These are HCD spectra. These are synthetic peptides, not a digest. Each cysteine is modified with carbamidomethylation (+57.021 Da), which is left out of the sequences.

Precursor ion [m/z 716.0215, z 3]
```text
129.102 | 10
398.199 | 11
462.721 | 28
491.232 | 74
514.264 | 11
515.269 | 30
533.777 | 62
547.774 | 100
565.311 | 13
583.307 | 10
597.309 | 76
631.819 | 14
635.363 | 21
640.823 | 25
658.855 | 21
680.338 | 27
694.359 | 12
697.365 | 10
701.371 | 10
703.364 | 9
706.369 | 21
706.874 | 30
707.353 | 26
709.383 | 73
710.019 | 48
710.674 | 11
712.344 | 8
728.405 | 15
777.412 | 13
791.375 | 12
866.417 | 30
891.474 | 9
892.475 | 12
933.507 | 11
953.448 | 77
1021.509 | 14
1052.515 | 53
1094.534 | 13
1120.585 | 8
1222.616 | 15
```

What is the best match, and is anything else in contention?
ERIVHCEGIVSWDNLYR (0.99)

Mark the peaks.
398.199 → b6++
462.721 → b7++
491.232 → b8++
547.774 → b9++
565.311 → y4+
583.307 → y9++
597.309 → b10++
631.819 → b11-H2O++
635.363 → b5+
640.823 → b11++
680.338 → y5+
710.019 → parent-H2O+++
791.375 → b13++
866.417 → y6+
953.448 → y7+
1052.515 → y8+
1094.534 → b9+
1222.616 → y10+

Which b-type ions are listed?
b5, b6, b7, b8, b9, b10, b11 and b13.

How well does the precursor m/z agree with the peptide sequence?
The theoretical m/z is 716.0215, which gives an error of +0.1 ppm.

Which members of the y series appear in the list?
y4, y5, y6, y7, y8, y9 and y10.

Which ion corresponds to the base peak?
Ion: b9++. m/z: 547.774. Corresponds to the first 9 residues (ERIVHCEGI), charge 2+.